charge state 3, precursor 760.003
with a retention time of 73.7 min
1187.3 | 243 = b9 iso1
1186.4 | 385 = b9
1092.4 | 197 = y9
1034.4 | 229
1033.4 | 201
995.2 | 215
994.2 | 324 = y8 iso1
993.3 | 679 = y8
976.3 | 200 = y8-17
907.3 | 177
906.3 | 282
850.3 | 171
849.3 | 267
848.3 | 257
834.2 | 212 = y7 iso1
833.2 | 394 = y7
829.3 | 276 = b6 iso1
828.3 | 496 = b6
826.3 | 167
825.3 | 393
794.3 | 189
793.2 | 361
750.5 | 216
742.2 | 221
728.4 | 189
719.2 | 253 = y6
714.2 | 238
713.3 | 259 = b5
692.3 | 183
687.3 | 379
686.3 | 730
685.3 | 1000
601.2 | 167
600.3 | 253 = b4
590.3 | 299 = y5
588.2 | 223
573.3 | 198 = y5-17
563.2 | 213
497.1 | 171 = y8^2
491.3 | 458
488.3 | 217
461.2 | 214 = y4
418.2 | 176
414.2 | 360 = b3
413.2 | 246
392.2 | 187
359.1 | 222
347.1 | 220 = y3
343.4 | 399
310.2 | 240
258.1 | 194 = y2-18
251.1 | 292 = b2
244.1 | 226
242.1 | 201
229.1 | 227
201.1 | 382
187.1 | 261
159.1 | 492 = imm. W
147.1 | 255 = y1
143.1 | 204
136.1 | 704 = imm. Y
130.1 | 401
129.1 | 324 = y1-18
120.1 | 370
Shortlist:
1. LHYWLDWGDVC[+57.0215]NEENAEK	confident, 99%
Mods: carbamidomethylation on C11 | Chemical formula: C101H140N26O33S | Backbone bonds with an ion: 13 of 17 | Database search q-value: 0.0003 | Protein match: Failed axon connections protein (A0A913XQ18) | Species: Exaiptasia diaphana | Neutral mass: 2276.987 Da | Stretches of unproven order: L1-H2, W7-D9, A16-E17

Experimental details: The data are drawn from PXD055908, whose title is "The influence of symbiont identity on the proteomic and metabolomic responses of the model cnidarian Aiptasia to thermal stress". This sample is of Exaiptasia diaphana origin. The study asks how the identity of the dinoflagellate symbiont (native Breviolum minutum versus non-native Symbiodinium microadriaticum or Durusdinium trenchii) shapes the host proteome and metabolome response of the anemone Aiptasia to heat stress. Inoculated anemones were kept at control temperature or ramped to 32 °C, with 5 replicate jars per symbiont and temperature, and the host fraction was analysed. Conditions of this sample: material: host tissue fraction (symbionts removed). The proteins underwent trypsin digestion. MS2 spectra: HCD, acquired on Orbitrap Fusion Lumos. Fragment tolerance: 0.5 m/z.